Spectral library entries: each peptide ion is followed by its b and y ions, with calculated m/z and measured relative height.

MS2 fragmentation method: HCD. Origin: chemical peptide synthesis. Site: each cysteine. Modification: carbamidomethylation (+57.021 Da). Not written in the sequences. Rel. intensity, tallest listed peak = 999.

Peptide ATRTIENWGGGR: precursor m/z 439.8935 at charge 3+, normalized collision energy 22
[173.092,10] [b2] / [175.119,10] [y1] /
[232.140,20] [y2] / [266.635,90] [y5++] /
[272.166,10] [b5++] / [289.162,240] [y3] /
[323.656,40] [y6++] / [329.193,10] [b3] /
[336.687,40] [b6++] / [346.183,999] [y4] /
[393.709,60] [b7++] / [430.241,30] [b4] /
[486.749,60] [b8++] / [515.259,20] [b9++] /
[532.263,190] [y5] / [543.325,110] [b5] /
[573.294,30] [y10++] / [623.818,20] [y11++] /
[646.306,80] [y6] / [672.367,160] [b6] /
[775.348,10] [y7] / [786.410,320] [b7]

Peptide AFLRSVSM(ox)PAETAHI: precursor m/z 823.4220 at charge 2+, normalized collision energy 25
[269.161,759] [y2] / [340.198,130] [y3] /
[441.246,180] [y4] / [538.781,30] [b10++] /
[570.288,70] [y5] / [603.303,30] [b11++] /
[653.827,80] [b12++] / [657.827,20] [y12++] /
[674.398,60] [b6] / [714.369,50] [y13++] /
[738.378,250] [y7] / [757.875,999] [b14++] /
[761.430,50] [b7] / [885.413,30] [y8] /
[908.466,290] [b8] / [972.445,40] [y9] /
[1076.556,80] [b10] / [1205.598,150] [b11] /
[1306.646,100] [b12] / [1377.683,450] [b13]

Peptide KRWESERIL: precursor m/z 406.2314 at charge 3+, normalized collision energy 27
[132.102,170] [y1] / [236.145,10] [b3++] /
[245.186,30] [y2] / [285.203,40] [b2] /
[300.666,50] [b4++] / [309.184,40] [y5++] /
[344.182,20] [b5++] / [401.287,260] [y3] /
[408.704,10] [b6++] / [466.745,30] [y7++] /
[471.283,20] [b3] / [486.754,150] [b7++] /
[530.330,350] [y4] / [543.296,20] [b8++] /
[544.796,999] [y8++] / [600.325,50] [b4] /
[617.362,799] [y5] / [746.404,100] [y6] /
[932.484,40] [y7]

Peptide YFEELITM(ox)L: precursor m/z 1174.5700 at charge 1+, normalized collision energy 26
[279.137,150] [y2] / [311.139,80] [b2] /
[380.185,360] [y3] / [440.182,140] [b3] /
[493.269,180] [y4] / [569.224,390] [b4] /
[606.353,120] [y5] / [682.308,999] [b5] /
[735.396,40] [y6] / [795.392,490] [b6] /
[864.438,30] [y7] / [896.440,260] [b7] /
[1043.475,220] [b8]

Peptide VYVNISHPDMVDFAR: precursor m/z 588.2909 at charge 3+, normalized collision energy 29
[175.119,50] [y1] / [263.139,490] [b2] /
[362.207,30] [b3] / [393.224,210] [y3] /
[475.724,60] [y8++] / [508.251,60] [y4] /
[544.253,180] [y9++] / [587.769,160] [y10++] /
[589.334,20] [b5] / [607.320,30] [y5] /
[644.311,110] [y11++] / [701.333,490] [y12++] /
[738.360,110] [y6] / [750.867,999] [y13++] /
[832.398,340] [y14++] / [853.387,60] [y7] /
[950.440,929] [y8] / [1087.499,120] [y9] /
[1174.531,130] [y10] / [1287.615,20] [y11]

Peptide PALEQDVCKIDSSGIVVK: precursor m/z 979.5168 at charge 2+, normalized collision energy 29
[246.181,333] [y2] / [282.181,333] [b3] /
[345.250,666] [y3] / [411.224,333] [b4] /
[654.309,666] [b6] / [689.419,333] [y7] /
[750.854,666] [b14++] / [753.378,666] [b7] /
[804.446,333] [y8] / [807.396,666] [b15++] /
[838.930,666] [y15++] / [856.930,999] [b16++] /
[895.472,666] [y16++] / [906.464,333] [b17++] /
[930.990,333] [y17++] / [1041.503,333] [b9] /
[1154.587,333] [b10] / [1205.656,666] [y11] /
[1269.614,666] [b11] / [1304.724,666] [y12] /
[1419.751,666] [y13] / [1547.810,333] [y14] /
[1613.784,333] [b15]

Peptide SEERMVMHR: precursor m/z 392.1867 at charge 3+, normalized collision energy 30
[156.593,60] [y2++] / [175.119,579] [y1] /
[217.082,120] [b2] / [222.113,60] [y3++] /
[251.616,100] [b4++] / [312.178,320] [y2] /
[415.218,200] [y6++] / [443.218,480] [y3] /
[479.739,999] [y7++] / [502.226,250] [b4] /
[542.287,160] [y4] / [544.260,599] [y8++] /
[633.266,150] [b5] / [673.327,80] [y5] /
[732.334,90] [b6]

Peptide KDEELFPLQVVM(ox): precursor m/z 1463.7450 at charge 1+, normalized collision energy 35
[166.053,250] [y1] / [244.129,310] [b2] /
[265.122,350] [y2] / [364.190,120] [y3] /
[373.172,150] [b3] / [492.249,210] [y4] /
[502.214,230] [b4] / [605.333,30] [y5] /
[615.298,410] [b5] / [702.385,889] [y6] /
[762.367,999] [b6] / [849.454,170] [y7] /
[859.420,140] [b7] / [972.504,200] [b8] /
[1100.562,140] [b9] / [1199.631,120] [b10]

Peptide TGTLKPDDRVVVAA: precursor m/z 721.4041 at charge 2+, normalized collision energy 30
[159.076,10] [b2] / [161.092,40] [y2] /
[260.124,290] [b3] / [373.208,100] [b4] /
[492.759,20] [b9++] / [501.303,40] [b5] /
[535.304,130] [y10++] / [542.293,40] [b10++] /
[591.828,220] [b11++] / [614.398,50] [y6] /
[641.362,230] [b12++] / [642.370,50] [y12++] /
[670.880,20] [y13++] / [676.880,180] [b13++] /
[713.383,40] [b7] / [729.425,170] [y7] /
[844.452,20] [y8] / [941.505,999] [y9] /
[1069.600,130] [y10] / [1182.648,60] [b11] /
[1281.716,20] [b12]

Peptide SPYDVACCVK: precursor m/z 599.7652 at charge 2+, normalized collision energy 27
[147.113,120] [y1] / [185.092,420] [b2] /
[246.181,30] [y2] / [348.155,170] [b3] /
[368.678,20] [y6++] / [406.212,90] [y3] /
[463.182,350] [b4] / [507.723,150] [y8++] /
[556.249,999] [y9++] / [562.251,160] [b5] /
[566.242,300] [y4] / [633.288,60] [b6] /
[637.280,849] [y5] / [736.348,529] [y6] /
[793.319,20] [b7] / [851.375,989] [y7] /
[953.349,20] [b8] / [1014.438,869] [y8] /
[1111.491,30] [y9]

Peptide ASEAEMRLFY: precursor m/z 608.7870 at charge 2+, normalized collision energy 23
[159.076,280] [b2] / [182.081,809] [y1] /
[288.119,280] [b3] / [329.150,539] [y2] /
[359.156,290] [b4] / [388.174,110] [b7++] /
[442.234,70] [y3] / [444.716,250] [b8++] /
[465.231,20] [y7++] / [488.199,180] [b5] /
[518.250,450] [b9++] / [529.752,230] [y8++] /
[573.268,150] [y9++] / [598.335,290] [y4] /
[619.239,60] [b6] / [729.375,649] [y5] /
[775.340,280] [b7] / [858.418,829] [y6] /
[888.424,959] [b8] / [929.455,999] [y7] /
[1035.493,969] [b9] / [1058.498,370] [y8] /
[1145.530,50] [y9]